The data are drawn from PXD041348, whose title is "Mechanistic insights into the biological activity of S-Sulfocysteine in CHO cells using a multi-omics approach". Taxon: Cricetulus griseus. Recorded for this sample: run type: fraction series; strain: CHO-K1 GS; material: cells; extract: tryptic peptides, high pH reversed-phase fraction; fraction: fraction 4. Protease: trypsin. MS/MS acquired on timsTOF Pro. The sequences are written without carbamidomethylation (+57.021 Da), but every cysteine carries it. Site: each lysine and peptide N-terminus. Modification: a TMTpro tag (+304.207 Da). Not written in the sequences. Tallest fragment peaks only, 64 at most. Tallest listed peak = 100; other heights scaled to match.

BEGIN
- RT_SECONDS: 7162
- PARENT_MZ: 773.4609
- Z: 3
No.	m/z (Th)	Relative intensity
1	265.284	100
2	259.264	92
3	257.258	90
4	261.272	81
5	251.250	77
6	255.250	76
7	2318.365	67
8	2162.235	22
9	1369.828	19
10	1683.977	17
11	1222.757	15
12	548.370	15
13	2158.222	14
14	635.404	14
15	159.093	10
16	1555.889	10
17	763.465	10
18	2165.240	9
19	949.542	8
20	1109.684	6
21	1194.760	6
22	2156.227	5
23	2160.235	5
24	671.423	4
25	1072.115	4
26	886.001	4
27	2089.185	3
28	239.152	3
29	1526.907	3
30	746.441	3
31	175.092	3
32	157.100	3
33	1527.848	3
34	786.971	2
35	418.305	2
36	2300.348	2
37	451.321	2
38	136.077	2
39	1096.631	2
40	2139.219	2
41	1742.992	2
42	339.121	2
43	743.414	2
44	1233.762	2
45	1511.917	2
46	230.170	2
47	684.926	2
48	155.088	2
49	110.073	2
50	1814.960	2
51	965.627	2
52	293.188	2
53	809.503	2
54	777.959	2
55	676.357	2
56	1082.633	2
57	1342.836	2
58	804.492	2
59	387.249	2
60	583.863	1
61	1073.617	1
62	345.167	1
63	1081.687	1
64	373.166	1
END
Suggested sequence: LKDGSLFWQSPK, probability 99%
PTMs: only the fixed ones
Intensity explained: 24%
Backbone bonds with an ion: 9 of 11
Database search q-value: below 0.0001
Residues the ladder does not order: K2-D3, G4-S5
What each peak is: 2318.37 (precursor), 1369.83 (b7), 1683.98 (b9), 1222.76 (b6), 548.37 (y2), 635.40 (y3), 159.09 (imm W), 1555.89 (b8), 763.47 (y4), 949.54 (y5), 1109.68 (b5), 886.00 (b10++), 746.44 (y4-NH3), 418.31 (b1), 451.32 (y1), 1096.63 (y6), 965.63 (b3), 1081.69 (a5)